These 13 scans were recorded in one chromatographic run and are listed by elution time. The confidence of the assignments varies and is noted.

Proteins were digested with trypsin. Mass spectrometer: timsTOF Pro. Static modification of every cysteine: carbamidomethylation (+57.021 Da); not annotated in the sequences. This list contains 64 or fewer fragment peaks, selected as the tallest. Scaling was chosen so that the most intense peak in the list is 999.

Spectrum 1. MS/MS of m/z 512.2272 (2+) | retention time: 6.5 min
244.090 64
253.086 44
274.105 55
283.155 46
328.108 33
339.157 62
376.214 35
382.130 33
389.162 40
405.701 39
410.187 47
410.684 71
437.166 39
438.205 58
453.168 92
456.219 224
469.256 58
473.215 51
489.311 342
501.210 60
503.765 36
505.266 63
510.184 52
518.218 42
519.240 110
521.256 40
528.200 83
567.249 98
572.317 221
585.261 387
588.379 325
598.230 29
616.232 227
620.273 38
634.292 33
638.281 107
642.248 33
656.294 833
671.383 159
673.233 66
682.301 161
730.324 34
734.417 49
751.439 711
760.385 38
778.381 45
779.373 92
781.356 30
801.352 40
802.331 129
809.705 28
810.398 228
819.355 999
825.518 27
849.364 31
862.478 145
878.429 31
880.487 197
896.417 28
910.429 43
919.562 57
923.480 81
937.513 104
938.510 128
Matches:
#1 GFYAEHDGK (prob. 99%)
Molecular formula: C46H62N12O15 | Intensity explained: 39% | Precursor neutral mass: 1022.440 Da | Stretches of unproven order: G1-F2, H6-K9
Fragment matches: 410.187 -> y7^2, 438.205 -> y4-18, 453.168 -> int AEHD, 456.219 -> y4, 501.210 -> int YAEH, 567.249 -> y5-18, 585.261 -> y5, 638.281 -> y6-18, 656.294 -> y6, 801.352 -> y7-18, 802.331 -> b7-18, 819.355 -> y7

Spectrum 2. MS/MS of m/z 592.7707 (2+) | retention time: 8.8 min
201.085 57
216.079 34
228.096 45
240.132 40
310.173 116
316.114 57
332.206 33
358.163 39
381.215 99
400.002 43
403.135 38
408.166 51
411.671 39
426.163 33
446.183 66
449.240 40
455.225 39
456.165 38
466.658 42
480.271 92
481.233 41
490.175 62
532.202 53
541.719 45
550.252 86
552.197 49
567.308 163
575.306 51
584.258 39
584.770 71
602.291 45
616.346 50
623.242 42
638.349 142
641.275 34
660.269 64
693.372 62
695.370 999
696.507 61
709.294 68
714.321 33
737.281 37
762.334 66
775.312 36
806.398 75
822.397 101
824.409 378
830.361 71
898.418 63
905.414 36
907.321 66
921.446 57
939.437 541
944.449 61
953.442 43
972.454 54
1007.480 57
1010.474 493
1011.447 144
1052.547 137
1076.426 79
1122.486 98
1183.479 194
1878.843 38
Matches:
#1 SSADEGASVAYK (prob. 99%)
Molecular formula: C49H77N13O21 | Intensity explained: 52% | Precursor neutral mass: 1183.527 Da | Specificity: one end was not made by the enzyme | Stretches of unproven order: S8-V9, Y11-K12
Fragment matches: 228.096 -> b3-18, 310.173 -> y2, 316.114 -> int ADE, 381.215 -> y3, 490.175 -> b5, 567.308 -> y5, 584.258 -> precursor-17^2, 638.349 -> y6, 695.370 -> y7, 806.398 -> y8-18, 824.409 -> y8, 939.437 -> y9, 1010.474 -> y10

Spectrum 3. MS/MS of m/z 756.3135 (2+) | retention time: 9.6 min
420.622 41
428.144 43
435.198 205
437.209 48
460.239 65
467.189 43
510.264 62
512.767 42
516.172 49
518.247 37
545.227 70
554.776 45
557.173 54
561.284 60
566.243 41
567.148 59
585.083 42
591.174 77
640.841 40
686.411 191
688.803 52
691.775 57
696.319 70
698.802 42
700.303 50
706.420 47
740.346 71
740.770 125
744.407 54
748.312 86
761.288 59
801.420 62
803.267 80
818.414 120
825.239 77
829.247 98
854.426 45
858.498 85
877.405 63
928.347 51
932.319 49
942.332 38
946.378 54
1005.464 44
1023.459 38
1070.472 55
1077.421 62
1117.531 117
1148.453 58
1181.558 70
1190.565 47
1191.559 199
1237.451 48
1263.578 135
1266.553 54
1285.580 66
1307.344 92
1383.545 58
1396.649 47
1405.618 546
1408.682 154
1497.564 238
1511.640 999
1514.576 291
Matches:
#1 SCM(ox)GDSGGPLVCQK (prob. 85%)
Molecular formula: C58H98N18O23S3 | Intensity explained: 8% | From protein: Chymotrypsinogen B (P00767) | Protein positions: 190-203 | Species: Bos taurus | Precursor neutral mass: 1510.612 Da | Specificity: one end was not made by the enzyme | Stretches of unproven order: S1-D5, S6-G7, P9-V11, Q13-K14
Fragment matches: 435.198 -> y3, 567.148 -> b5, 744.407 -> y6, 801.420 -> y7, 1077.421 -> b11, 1237.451 -> b12

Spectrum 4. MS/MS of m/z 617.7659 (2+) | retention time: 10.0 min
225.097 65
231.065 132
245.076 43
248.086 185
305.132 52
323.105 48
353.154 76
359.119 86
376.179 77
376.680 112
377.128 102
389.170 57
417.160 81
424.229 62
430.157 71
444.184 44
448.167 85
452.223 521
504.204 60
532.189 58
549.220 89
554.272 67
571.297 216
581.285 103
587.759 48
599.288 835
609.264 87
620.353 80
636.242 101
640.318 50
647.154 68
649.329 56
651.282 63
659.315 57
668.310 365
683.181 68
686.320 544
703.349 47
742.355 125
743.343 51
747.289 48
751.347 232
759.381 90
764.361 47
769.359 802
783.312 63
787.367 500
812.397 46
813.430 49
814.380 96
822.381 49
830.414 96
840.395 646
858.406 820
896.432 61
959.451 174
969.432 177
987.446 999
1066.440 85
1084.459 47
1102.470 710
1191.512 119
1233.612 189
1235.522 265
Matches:
#1 HSQVFSTAEDN (prob. 99%)
Molecular formula: C51H75N15O21 | Intensity explained: 75% | Precursor neutral mass: 1233.517 Da | Specificity: one end was not made by the enzyme | Stretches of unproven order: H1-S2
Fragment matches: 225.097 -> b2, 245.076 -> int ED, 248.086 -> y2, 353.154 -> b3, 359.119 -> y3-18, 377.128 -> y3, 417.160 -> int TAED, 424.229 -> a4, 430.157 -> y4-18, 448.167 -> y4, 452.223 -> b4, 532.189 -> y5-17, 571.297 -> a5, 581.285 -> b5-18, 599.288 -> b5, 636.242 -> y6, 668.310 -> b6-18, 686.320 -> b6, 769.359 -> b7-18, 783.312 -> y7, 787.367 -> b7, 830.414 -> a8, 840.395 -> b8-18, 858.406 -> b8, 959.451 -> a9, 969.432 -> b9-18, 987.446 -> b9, 1084.459 -> b10-18, 1102.470 -> b10

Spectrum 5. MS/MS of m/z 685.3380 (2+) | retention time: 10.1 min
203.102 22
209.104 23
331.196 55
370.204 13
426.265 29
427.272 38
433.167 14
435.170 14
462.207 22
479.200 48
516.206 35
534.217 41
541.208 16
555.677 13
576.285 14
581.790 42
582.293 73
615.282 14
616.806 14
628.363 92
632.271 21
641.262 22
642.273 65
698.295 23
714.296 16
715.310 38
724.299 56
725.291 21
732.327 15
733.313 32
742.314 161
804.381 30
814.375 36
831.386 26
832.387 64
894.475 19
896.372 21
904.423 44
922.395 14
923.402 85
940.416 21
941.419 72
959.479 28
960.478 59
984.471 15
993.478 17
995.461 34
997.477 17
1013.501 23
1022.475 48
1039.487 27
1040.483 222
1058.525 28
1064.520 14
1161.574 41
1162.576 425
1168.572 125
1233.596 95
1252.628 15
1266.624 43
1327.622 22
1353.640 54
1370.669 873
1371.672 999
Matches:
#1 HAPGDYTPTVKPS (prob. 90%)
Molecular formula: C61H92N16O20 | Intensity explained: 12% | Precursor neutral mass: 1368.661 Da | Specificity: one end was not made by the enzyme | Stretches of unproven order: G4-Y6, P8-T9, P12-S13
Fragment matches: 203.102 -> y2, 209.104 -> b2, 331.196 -> y3, 616.806 -> y12^2, 628.363 -> y6, 641.262 -> b6, 724.299 -> b7-18, 742.314 -> b7, 922.395 -> b9-18, 940.416 -> b9, 1039.487 -> b10, 1064.520 -> y10, 1161.574 -> y11

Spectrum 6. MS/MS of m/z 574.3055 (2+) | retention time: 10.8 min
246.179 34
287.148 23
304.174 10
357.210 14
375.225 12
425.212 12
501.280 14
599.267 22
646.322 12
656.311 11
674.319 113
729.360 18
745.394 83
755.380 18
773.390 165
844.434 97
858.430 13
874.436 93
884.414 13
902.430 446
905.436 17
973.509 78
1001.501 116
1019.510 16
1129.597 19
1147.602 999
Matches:
#1 FRPGDTVEVK (prob. 99%)
Molecular formula: C51H82N14O16 | Intensity explained: 96% | Precursor neutral mass: 1146.596 Da | Specificity: one end was not made by the enzyme | Stretches of unproven order: F1-R2, P3-T6
Fragment matches: 246.179 -> y2, 287.148 -> b2-17, 304.174 -> b2, 357.210 -> y3-18, 375.225 -> y3, 599.267 -> int PGDTVE, 646.322 -> a6, 656.311 -> b6-18, 674.319 -> b6, 745.394 -> a7, 755.380 -> b7-18, 773.390 -> b7, 844.434 -> y8, 874.436 -> a8, 884.414 -> b8-18, 902.430 -> b8, 973.509 -> a9, 1001.501 -> b9, 1147.602 -> precursor

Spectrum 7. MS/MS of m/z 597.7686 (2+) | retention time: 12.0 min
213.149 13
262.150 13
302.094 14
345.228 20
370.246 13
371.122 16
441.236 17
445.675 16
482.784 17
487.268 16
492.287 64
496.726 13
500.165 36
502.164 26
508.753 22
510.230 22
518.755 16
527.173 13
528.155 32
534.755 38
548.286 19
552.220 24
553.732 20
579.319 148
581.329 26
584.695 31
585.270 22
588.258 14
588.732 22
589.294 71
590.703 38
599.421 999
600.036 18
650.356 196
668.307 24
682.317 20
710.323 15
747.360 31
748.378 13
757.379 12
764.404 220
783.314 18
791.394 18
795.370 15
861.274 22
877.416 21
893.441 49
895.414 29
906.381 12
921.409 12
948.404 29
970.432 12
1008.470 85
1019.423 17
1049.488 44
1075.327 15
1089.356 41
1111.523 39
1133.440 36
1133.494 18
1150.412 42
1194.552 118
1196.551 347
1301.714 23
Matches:
#1 ADDENASFAVR (prob. 99%)
Molecular formula: C49H75N15O20 | Intensity explained: 26% | Precursor neutral mass: 1193.523 Da | Specificity: one end was not made by the enzyme | Stretches of unproven order: A1-D2, A9-R11
Fragment matches: 302.094 -> b3, 345.228 -> y3, 492.287 -> y4, 527.173 -> b5-18, 528.155 -> b5-17, 553.732 -> y10-17^2, 579.319 -> y5, 650.356 -> y6, 747.360 -> y7-17, 764.404 -> y7, 893.441 -> y8, 1008.470 -> y9

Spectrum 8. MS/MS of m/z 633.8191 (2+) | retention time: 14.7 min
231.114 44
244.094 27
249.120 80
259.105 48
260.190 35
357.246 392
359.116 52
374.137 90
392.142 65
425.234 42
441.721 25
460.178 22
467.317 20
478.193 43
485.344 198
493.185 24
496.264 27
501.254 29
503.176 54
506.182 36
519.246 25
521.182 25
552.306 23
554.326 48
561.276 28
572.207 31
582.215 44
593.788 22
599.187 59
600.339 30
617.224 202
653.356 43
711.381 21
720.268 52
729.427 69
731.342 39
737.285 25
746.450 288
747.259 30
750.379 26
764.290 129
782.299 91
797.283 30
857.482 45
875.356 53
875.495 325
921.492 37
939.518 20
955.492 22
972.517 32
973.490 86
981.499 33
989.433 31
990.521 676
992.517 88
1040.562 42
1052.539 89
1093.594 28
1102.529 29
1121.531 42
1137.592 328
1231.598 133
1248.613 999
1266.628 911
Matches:
#1 EFDENFKPLK (prob. 50%)
#2 EFDENFKPIK (prob. 50%)
Precursor neutral mass: 1265.624 Da
Fragment matches under the best match: 244.094 -> int EN, 249.120 -> a2, 259.105 -> b2-18, 357.246 -> y3, 359.116 -> int DEN, 374.137 -> b3-18, 392.142 -> b3, 485.344 -> y4, 503.176 -> b4-18, 506.182 -> int FDEN, 521.182 -> b4, 617.224 -> b5-18, 729.427 -> y6-17, 746.450 -> y6, 764.290 -> b6-18, 782.299 -> b6, 857.482 -> y7-18, 875.495 -> y7, 972.517 -> y8-18, 973.490 -> y8-17, 989.433 -> b8-18, 990.521 -> y8, 1102.529 -> b9-18, 1137.592 -> y9, 1266.628 -> precursor

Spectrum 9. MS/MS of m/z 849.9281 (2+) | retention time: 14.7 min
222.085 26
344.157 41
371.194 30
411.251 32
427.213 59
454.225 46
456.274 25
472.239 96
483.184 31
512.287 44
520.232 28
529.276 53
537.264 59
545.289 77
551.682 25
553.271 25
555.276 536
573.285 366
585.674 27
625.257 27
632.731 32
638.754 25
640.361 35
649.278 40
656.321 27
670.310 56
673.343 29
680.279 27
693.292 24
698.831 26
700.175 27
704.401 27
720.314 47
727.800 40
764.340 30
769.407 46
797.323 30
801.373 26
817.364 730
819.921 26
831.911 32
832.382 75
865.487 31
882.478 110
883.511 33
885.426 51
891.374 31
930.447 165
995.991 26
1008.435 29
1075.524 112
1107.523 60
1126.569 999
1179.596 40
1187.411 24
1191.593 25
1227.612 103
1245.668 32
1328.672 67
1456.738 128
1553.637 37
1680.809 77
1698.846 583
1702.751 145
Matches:
#1 IEQTTPVLPASEEER (prob. 99%)
Molecular formula: C72H119N19O28 | Intensity explained: 70% | Precursor neutral mass: 1697.842 Da | Specificity: one end was not made by the enzyme | Stretches of unproven order: I1-E2, P6-V7, S11-R15
Fragment matches: 371.194 -> b3, 454.225 -> b4-18, 472.239 -> b4, 545.289 -> a5, 555.276 -> b5-18, 573.285 -> b5, 649.278 -> y5, 656.321 -> y12-17^2, 720.314 -> y6, 769.407 -> b7, 817.364 -> y7, 882.478 -> b8, 930.447 -> y8, 1126.569 -> y10, 1227.612 -> y11, 1328.672 -> y12, 1456.738 -> y13, 1698.846 -> precursor

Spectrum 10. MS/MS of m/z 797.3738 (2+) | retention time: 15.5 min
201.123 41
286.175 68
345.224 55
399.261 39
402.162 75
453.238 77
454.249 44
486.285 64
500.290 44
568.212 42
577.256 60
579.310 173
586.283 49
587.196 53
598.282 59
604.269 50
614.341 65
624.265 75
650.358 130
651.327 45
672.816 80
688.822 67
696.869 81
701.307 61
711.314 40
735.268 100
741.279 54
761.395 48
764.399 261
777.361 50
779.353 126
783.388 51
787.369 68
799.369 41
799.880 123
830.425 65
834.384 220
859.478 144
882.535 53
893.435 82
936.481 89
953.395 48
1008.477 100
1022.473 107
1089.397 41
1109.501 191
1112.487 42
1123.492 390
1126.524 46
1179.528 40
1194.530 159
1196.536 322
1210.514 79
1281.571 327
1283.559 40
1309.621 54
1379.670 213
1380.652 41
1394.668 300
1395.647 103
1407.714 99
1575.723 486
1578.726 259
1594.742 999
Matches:
#1 AQLSADDENASFAVR (prob. 99%)
Molecular formula: C66H104N20O26 | Intensity explained: 28% | Precursor neutral mass: 1592.733 Da | Specificity: one end was not made by the enzyme | Stretches of unproven order: A1-Q2, A10-F12, A13-R15
Fragment matches: 345.224 -> y3, 402.162 -> int ENAS, 453.238 -> b5-18, 586.283 -> b6, 650.358 -> y6, 688.822 -> y13-18^2, 701.307 -> b7, 764.399 -> y7, 893.435 -> y8, 1008.477 -> y9, 1123.492 -> y10, 1194.530 -> y11, 1281.571 -> y12, 1394.668 -> y13

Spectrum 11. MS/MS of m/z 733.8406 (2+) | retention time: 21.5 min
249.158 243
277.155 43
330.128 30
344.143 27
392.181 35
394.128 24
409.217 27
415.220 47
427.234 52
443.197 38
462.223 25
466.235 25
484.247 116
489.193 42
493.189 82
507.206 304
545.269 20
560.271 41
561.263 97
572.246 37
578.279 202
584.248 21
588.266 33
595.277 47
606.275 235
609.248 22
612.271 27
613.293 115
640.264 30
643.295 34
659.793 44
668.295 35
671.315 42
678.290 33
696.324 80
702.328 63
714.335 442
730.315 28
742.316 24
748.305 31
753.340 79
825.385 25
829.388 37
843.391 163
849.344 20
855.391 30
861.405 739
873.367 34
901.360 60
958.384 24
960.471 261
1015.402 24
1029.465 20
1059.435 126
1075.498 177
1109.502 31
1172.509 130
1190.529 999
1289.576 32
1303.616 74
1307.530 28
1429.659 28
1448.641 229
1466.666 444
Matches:
#1 YIDDVFTEGHGTL (prob. 99%)
Molecular formula: C66H95N15O23 | Intensity explained: 77% | Precursor neutral mass: 1465.667 Da | Specificity: one end was not made by the enzyme | Stretches of unproven order: H10-T12
Fragment matches: 249.158 -> a2, 277.155 -> b2, 330.128 -> int DDV, 344.143 -> int IDD, 392.181 -> b3, 409.217 -> y4-18, 427.234 -> y4, 466.235 -> y5-18, 484.247 -> y5, 489.193 -> b4-18, 507.206 -> b4, 578.279 -> a5, 588.266 -> b5-18, 595.277 -> y6-18, 606.275 -> b5, 613.293 -> y6, 643.295 -> y12-18^2, 668.295 -> b12^2, 696.324 -> y7-18, 714.335 -> y7, 753.340 -> b6, 843.391 -> y8-18, 861.405 -> y8, 960.471 -> y9, 1075.498 -> y10, 1172.509 -> y11-18, 1190.529 -> y11, 1303.616 -> y12, 1466.666 -> precursor

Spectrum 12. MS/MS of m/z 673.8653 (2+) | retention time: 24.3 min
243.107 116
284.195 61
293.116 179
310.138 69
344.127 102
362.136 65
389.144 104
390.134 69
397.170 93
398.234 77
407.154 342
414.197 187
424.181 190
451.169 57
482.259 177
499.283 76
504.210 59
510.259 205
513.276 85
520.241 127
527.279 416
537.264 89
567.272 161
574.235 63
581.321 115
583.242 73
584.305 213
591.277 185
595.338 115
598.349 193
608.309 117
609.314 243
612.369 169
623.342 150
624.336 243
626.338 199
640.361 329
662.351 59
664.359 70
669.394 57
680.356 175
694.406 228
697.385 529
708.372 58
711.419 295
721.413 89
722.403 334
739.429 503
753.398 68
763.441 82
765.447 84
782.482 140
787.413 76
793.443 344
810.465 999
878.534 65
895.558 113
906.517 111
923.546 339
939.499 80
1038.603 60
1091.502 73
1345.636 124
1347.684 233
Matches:
#1 LLGNELVAINQY (prob. 99%)
Molecular formula: C61H99N15O19 | Intensity explained: 53% | Precursor neutral mass: 1345.716 Da | Specificity: one end was not made by the enzyme | Stretches of unproven order: L1-G3, Q11-Y12
Fragment matches: 243.107 -> int NQ, 284.195 -> b3, 293.116 -> y2-17, 310.138 -> y2, 398.234 -> b4, 407.154 -> y3-17, 414.197 -> int LGNE, 424.181 -> y3, 499.283 -> a5, 510.259 -> b5-17, 520.241 -> y4-17, 527.279 -> b5, 537.264 -> y4, 591.277 -> y5-17, 612.369 -> a6, 623.342 -> b6-17, 640.361 -> b6, 721.413 -> b7-18, 722.403 -> b7-17, 739.429 -> b7, 793.443 -> b8-17, 810.465 -> b8, 895.558 -> a9, 906.517 -> b9-17, 923.546 -> b9

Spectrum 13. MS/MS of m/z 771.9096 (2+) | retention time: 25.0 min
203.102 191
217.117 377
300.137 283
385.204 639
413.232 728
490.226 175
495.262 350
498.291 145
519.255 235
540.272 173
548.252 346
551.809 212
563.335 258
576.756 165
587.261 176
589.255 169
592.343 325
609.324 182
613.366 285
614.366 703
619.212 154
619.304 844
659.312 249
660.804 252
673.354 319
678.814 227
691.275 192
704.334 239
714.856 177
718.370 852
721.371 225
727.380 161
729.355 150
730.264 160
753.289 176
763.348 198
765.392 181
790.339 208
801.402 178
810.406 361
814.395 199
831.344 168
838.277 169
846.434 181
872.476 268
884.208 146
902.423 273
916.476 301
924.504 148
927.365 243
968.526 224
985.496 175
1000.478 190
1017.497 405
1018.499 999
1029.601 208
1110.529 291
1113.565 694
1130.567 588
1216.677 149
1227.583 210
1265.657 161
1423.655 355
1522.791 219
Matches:
#1 DVVAYAVQNGIPVPT (prob. 99%)
Molecular formula: C70H111N17O22 | Intensity explained: 30% | Precursor neutral mass: 1541.805 Da | Specificity: one end was not made by the enzyme | Stretches of unproven order: D1-A4, Y5-A6, N9-G10, P12-V13, P14-T15
Fragment matches: 217.117 -> y2, 385.204 -> b4, 413.232 -> y4, 619.304 -> b6, 718.370 -> b7, 846.434 -> b8, 924.504 -> y9, 1000.478 -> b10-17, 1017.497 -> b10, 1113.565 -> b11-17, 1130.567 -> b11